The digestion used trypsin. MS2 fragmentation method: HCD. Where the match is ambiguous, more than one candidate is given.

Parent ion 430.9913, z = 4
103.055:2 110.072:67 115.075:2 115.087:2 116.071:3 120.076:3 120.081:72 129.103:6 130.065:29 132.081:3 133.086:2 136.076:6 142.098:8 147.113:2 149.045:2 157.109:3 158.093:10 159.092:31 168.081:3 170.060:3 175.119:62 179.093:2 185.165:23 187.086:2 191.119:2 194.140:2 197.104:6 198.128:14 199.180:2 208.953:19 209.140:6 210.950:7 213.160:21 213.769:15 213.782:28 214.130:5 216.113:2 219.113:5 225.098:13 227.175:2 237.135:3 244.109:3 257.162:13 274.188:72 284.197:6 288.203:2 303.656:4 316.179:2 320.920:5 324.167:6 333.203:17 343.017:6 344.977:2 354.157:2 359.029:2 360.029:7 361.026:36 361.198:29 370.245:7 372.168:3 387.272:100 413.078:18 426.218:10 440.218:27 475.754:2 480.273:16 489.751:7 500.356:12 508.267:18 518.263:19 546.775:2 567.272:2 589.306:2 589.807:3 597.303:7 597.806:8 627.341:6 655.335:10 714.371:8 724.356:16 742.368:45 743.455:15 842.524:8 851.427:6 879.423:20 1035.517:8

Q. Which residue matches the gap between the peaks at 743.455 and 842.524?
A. Spacing 99.069 -> valine (V), residue mass 99.068.

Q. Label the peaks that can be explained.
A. y1 +R at 175.119, y2 +V at 274.188, y3 +L at 387.272, y3++ at 194.140, y4 +L at 500.356, y6 +GW at 743.455, y7 +V at 842.524, b2 +RG at 214.130, b3 +F at 361.198, b4 +F at 508.267, b5 +F at 655.335, b6 +S at 742.368, b7 +H at 879.423, b7++ at 440.218, b8++ +V at 489.751, b9 +G at 1035.517, b9++ at 518.263, y1-H2O at 157.109, y1-NH3 at 158.093, y2-NH3 at 257.162, y3-NH3 at 370.245, b2-NH3 at 197.104, b6-H2O at 724.356, a3 at 333.203, a4 at 480.273, a5 at 627.341, a6 at 714.371, a7 at 851.427, int LV-CO at 185.165, int LL-CO at 199.180, int HV-CO at 209.140, int LV at 213.160, int GW-CO at 216.113, int SH at 225.098, int LL at 227.175, int HV at 237.135, int GW at 244.109, int SHV at 324.167, int FSH-H2O at 354.157, int FSH at 372.168, H immonium at 110.072, F immonium at 120.081, W immonium at 159.092

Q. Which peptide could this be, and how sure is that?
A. RGFFFSHVGWLLVR [0.99]

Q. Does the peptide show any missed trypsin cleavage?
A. Uncut after R1; total 1.